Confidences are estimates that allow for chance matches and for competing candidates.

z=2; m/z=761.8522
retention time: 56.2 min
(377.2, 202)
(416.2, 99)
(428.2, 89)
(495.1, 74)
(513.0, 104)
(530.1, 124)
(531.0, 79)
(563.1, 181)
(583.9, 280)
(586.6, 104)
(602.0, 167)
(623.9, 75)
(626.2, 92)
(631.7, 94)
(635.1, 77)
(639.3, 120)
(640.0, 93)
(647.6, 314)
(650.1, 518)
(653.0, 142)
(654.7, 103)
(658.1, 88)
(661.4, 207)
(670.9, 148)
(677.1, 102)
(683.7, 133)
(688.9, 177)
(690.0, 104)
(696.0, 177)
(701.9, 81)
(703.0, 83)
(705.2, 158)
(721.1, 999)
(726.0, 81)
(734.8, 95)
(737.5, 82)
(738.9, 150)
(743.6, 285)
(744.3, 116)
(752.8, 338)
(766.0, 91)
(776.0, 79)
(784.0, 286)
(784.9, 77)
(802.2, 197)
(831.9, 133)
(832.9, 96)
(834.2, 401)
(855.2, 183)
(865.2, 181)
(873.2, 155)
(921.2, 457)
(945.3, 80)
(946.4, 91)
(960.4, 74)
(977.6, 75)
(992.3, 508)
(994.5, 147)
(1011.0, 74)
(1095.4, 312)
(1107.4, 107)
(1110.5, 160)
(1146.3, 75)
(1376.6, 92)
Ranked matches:
1) EADSQASIASWAMR (0.99)
Theoretical neutral mass: 1521.6882 Da | Mass error: +1.1 ppm | Explained intensity: 43% | Bond coverage: 7 of 13 | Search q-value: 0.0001 | Order taken from the database: E1-Q5, A12-R14
Assignments: y4 = 563.1 | y5 = 650.1 | y6 = 721.1 | y7 = 834.2 | y8 = 921.2 | y9 = 992.3 | b5 = 531.0 | b6 = 602.0 | b8 = 802.2 | b9 = 873.2 | b10 = 960.4 | b11 = 1146.3 | b5-H2O = 513.0 | b6-H2O = 583.9 | b9-H2O = 855.2 | p-H2O++ = 752.8

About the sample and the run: Digested with trypsin. MS2 spectra: CID, acquired on Orbitrap Fusion Lumos. Low-resolution MS/MS; allow 0.5 m/z on fragment masses.